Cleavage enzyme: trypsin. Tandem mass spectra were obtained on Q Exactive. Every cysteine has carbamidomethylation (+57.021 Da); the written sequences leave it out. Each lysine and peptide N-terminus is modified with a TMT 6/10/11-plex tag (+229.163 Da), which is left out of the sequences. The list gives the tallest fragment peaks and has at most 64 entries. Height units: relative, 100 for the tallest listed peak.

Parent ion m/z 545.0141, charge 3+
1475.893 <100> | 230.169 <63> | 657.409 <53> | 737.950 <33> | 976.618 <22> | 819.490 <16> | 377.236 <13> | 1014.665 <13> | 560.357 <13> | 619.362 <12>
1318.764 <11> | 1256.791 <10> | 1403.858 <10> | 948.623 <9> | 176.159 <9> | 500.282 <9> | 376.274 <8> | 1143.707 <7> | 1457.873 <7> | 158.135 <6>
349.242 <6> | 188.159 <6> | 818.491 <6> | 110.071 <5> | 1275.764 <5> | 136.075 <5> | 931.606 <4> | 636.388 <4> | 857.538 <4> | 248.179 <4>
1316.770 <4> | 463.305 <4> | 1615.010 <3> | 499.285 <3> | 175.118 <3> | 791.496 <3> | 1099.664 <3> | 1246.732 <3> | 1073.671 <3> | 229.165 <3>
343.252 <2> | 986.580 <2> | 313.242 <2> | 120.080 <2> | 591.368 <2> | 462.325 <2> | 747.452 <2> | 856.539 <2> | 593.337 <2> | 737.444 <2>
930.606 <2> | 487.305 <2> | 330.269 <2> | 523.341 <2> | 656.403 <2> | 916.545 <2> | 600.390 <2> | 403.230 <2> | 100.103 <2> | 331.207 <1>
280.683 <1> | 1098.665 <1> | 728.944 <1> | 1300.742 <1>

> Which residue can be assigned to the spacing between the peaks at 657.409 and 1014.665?
A gap of 357.256 fits lysine (K) with a TMT 6/10/11-plex tag, residue mass 357.258.

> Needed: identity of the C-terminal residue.
That is lysine (K).

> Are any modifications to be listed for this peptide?
Negative.

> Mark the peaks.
{"376.274": "y1", "463.305": "y2", "560.357": "y3", "280.683": "y3²⁺", "657.409": "y4", "1014.665": "y5", "1143.707": "y6", "1256.791": "y7", "377.236": "b1", "619.362": "b3", "976.618": "b4", "1073.671": "b5", "349.242": "a1", "462.325": "a2", "591.368": "a3", "948.623": "a4", "600.390": "IEK internal", "120.080": "Imm-F", "230.169": "intact tag"}

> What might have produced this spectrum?
  FIEKPPSK | 0.99

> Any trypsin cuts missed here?
Missed cleavages: none.